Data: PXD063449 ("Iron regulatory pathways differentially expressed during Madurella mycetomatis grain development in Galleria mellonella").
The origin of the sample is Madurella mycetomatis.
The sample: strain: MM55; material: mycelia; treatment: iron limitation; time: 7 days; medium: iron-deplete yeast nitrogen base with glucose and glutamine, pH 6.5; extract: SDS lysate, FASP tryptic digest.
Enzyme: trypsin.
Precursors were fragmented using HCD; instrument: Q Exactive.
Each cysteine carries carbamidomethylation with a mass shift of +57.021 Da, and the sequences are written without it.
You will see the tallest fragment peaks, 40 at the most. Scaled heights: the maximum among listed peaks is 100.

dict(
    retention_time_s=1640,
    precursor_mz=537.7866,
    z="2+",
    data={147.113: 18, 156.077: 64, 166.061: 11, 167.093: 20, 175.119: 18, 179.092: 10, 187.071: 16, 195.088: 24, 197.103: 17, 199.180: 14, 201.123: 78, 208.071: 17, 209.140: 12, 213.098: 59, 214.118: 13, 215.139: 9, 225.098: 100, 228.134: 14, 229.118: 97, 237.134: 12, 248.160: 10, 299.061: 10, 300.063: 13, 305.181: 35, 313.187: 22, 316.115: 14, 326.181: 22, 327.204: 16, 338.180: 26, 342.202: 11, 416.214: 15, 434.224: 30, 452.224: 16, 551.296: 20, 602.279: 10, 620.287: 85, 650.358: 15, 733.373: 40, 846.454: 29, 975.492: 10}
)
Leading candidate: VELIGEEGTK
Assignment confidence: confident, 99%
Other candidates: none
Mods: none; Chemical formula: C46H79N11O18; Intensity explained: 46%; Backbone bonds with an ion: 8 of 9; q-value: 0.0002; Protein match: NADH-ubiquinone oxidoreductase 21.3 kDa subunit (MMYC01_201125, A0A175WEQ9); Location: 114-123; Taxon: Madurella mycetomatis; Observed mass: 1073.559 Da; Stretches of unproven order: G5-E6
Ion assignments: y1 (147.113), y2 (248.160), y3 (305.181), y4 (434.224), y6 (620.287), y7 (733.373), y8 (846.454), y9 (975.492), b2 (229.118), b3 (342.202), y4-H2O (416.214), y6-H2O (602.279), a2 (201.123), int GE (187.071), int GEE (316.115)